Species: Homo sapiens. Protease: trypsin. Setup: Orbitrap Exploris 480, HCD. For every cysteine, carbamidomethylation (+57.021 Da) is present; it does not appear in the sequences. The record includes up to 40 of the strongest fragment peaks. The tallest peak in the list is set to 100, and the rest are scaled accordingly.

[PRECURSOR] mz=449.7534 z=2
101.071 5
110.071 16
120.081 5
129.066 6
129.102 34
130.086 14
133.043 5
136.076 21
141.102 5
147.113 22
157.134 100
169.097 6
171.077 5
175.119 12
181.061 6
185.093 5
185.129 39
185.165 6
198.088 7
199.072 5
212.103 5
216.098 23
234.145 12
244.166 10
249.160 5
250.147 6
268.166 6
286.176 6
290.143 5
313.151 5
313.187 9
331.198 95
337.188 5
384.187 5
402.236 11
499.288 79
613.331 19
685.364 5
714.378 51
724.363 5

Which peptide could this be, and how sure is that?
1) ALTNPAPSK | confident, 99%

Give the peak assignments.
129.102 [y1-H2O+], 130.086 [y1-NH3+], 141.102 [int(PA-CO)], 147.113 [y1+], 157.134 [a2+], 169.097 [int(PA)], 185.093 [int(PS)], 185.129 [b2+], 198.088 [int(TN-H2O)], 212.103 [int(NP)], 216.098 [int(TN)], 234.145 [y2+], 250.147 [y5++], 268.166 [b3-H2O+], 286.176 [b3+], 313.151 [int(TNP)], 313.187 [y3-H2O+], 331.198 [y3+], 384.187 [int(TNPA)], 402.236 [y4+], 499.288 [y5+], 613.331 [y6+], 714.378 [y7+]

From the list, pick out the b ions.
b2 and b3.

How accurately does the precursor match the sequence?
Expected m/z 449.7533; deviation +0.3 ppm.

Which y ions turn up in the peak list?
y1, y2, y3, y4, y5, y6 and y7.

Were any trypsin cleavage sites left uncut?
None.